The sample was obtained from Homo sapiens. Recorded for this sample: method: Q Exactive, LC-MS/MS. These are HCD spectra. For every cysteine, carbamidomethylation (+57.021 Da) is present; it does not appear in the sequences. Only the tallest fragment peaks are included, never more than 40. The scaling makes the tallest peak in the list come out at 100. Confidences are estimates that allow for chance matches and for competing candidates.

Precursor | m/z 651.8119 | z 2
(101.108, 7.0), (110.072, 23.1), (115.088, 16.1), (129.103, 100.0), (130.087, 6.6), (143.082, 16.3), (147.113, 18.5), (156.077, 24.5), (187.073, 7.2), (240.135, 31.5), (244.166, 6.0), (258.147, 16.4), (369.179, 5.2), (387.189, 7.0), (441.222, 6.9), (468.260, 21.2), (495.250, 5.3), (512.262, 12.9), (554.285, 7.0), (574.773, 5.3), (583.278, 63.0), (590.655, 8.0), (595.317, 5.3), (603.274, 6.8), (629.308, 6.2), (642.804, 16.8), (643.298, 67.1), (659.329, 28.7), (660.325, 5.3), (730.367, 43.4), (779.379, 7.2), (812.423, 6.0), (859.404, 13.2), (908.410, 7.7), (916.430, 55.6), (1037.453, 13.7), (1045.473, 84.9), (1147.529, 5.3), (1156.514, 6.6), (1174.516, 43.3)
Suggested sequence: KEEGEAFAREH (high, 99%)
Modified residues: none; Bonds covered: 9 of 10; From protein: Ras-related protein Rab-2A (RAB2A, P61019); Residues the ladder does not order: R9-E10
Labelled peaks: 101.108 a1, 110.072 imm(H), 156.077 y1, 187.073 int(EG), 240.135 b2-H2O, 258.147 b2, 369.179 b3-H2O, 387.189 b3, 441.222 y3, 512.262 y4, 642.804 precursor-H2O++, 643.298 precursor-NH3++, 659.329 y5, 730.367 y6, 859.404 y7, 916.430 y8, 1045.473 y9, 1156.514 y10-H2O, 1174.516 y10